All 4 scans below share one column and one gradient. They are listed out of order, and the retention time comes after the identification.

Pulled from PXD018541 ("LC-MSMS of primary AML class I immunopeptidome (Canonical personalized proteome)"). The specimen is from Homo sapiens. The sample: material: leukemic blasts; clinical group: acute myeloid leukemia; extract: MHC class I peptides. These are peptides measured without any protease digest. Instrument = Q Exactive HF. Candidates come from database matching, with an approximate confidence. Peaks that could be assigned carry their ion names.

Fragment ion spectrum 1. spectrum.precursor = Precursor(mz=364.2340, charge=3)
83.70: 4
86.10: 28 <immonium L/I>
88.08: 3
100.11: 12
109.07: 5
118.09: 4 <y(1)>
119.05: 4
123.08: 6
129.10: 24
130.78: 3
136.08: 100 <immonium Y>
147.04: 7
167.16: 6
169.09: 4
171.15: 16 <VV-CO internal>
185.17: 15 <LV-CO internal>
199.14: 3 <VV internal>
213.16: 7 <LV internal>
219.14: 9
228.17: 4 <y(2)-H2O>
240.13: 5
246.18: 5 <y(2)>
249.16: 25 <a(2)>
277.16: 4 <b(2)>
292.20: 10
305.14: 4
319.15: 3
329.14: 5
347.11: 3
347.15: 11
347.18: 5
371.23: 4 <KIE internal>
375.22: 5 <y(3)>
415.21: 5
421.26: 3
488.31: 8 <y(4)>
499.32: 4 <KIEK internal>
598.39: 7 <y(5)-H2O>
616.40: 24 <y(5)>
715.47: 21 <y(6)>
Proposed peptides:
#1 YLVVKIEKV | firm, 99%
RT: 65.8 min

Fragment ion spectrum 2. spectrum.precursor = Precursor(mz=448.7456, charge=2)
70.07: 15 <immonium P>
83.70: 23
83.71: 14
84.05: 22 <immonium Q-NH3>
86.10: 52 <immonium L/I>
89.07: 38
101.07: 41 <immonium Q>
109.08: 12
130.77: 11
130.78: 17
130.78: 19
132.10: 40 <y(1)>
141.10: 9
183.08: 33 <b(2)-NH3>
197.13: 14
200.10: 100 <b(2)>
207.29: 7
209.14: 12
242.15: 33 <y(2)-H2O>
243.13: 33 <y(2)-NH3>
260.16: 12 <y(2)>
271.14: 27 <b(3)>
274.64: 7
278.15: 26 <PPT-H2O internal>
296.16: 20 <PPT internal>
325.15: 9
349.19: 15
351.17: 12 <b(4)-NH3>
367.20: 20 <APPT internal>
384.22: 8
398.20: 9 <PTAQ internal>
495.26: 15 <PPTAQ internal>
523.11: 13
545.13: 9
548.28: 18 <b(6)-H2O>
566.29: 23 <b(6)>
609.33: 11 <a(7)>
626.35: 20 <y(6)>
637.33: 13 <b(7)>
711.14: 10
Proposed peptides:
#1 AQAPPTAQL | firm, 99%
RT: 44.2 min

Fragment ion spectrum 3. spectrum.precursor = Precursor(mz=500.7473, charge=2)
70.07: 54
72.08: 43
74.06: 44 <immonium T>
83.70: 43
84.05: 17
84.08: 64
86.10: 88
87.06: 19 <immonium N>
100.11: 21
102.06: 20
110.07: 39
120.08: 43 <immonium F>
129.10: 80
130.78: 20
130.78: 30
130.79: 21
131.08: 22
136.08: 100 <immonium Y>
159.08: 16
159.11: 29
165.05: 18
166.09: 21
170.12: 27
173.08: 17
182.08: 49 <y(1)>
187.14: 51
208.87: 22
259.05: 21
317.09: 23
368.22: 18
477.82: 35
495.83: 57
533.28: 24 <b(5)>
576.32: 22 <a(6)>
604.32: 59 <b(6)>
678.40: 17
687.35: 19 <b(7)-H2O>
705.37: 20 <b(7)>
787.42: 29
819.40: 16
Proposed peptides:
#1 RAFASATNY | firm, 99%
RT: 40.2 min

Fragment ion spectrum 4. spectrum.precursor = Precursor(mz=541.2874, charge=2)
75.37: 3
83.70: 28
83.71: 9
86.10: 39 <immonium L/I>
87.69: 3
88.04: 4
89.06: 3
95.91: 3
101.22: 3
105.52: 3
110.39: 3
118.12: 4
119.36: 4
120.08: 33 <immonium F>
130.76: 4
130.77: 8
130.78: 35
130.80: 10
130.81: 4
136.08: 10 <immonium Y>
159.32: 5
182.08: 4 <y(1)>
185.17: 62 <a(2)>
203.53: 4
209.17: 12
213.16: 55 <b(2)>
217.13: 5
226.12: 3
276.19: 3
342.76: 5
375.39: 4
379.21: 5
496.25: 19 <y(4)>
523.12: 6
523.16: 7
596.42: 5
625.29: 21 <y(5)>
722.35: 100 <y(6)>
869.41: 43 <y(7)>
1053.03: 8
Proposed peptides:
#1 VIFPEGTRY | firm, 99%
RT: 64.0 min